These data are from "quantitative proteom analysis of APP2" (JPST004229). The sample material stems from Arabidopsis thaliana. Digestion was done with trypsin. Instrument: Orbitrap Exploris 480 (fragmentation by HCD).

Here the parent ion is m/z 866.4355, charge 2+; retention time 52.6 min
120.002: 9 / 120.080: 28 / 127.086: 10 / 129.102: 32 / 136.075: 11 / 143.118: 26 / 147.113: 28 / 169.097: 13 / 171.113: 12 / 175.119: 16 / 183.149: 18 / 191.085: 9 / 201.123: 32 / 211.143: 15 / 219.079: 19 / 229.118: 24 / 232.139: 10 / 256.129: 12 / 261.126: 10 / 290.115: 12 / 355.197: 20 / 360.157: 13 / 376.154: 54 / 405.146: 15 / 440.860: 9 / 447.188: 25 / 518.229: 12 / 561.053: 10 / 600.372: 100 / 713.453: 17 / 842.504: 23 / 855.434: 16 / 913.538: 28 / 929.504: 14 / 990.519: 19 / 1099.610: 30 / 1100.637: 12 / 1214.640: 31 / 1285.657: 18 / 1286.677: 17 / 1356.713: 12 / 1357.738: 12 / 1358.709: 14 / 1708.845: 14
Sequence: DLM[Oxidation]AADWAELPSAVVK [high]
Modified residues: oxidation on M3 | Elemental formula: C77H122N18O25S | Mass error: +0.9 ppm | Order taken from the database: D1-L2, P11-V15
Assigned peaks:
- y1-H2O, 129.102
- internal AV-CO, 143.118
- y1, 147.113
- internal AV, 171.113
- internal LP-CO, 183.149
- internal M[Oxidation]A-CO, 191.085
- a2, 201.123
- internal LP, 211.143
- internal M[Oxidation]A, 219.079
- b2, 229.118
- internal PSA, 256.129
- internal LM[Oxidation], 261.126
- internal M[Oxidation]AA, 290.115
- internal PSAV, 355.197
- b3, 376.154
- internal M[Oxidation]AAD, 405.146
- b4, 447.188
- b5, 518.229
- y6, 600.372
- y7, 713.453
- y8, 842.504
- y9, 913.538
- y10, 1099.610
- y11, 1214.640
- y12, 1285.657
- y13, 1356.713